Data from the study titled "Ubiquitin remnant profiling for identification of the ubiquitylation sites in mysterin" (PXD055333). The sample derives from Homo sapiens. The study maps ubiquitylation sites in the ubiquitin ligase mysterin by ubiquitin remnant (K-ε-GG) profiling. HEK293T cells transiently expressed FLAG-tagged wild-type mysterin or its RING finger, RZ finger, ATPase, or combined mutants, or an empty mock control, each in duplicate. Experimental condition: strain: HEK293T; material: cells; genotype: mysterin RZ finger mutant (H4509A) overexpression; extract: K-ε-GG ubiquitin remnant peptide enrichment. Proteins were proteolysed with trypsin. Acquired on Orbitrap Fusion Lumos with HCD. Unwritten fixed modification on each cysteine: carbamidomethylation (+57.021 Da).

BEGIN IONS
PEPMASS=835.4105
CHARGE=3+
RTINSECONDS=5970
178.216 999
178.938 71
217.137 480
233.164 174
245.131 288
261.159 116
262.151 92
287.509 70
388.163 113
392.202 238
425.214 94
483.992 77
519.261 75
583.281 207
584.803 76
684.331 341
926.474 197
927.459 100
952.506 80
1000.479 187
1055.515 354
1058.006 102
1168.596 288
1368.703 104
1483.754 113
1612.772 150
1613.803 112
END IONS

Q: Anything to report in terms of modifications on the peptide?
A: Affirmative: a diglycine remnant of ubiquitin on K14.

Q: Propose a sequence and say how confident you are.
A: {"MLFINCLEDSILEK(+114.04)TSAYSR": 0.99}

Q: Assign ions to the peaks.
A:
217.137: a2
233.164: internal-LF-CO
245.131: b2
261.159: internal-LF
262.151: y2
388.163: internal-INC
392.202: b3
425.214: y3
519.261: y8-H2O(2+)
583.281: y5
584.803: y9(2+)
684.331: y6
926.474: y7
1000.479: y16(2+)
1055.515: y8
1168.596: y9
1368.703: y11
1483.754: y12
1612.772: y13

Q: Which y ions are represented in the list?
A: y2, y3, y5, y6, y7, y8, y9, y11, y12, y13 and y16.

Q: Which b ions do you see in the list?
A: b2 and b3.

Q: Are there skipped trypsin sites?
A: No missed cleavages.

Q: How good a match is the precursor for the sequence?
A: Since the calculated m/z is 835.4102, the error works out to +0.4 ppm.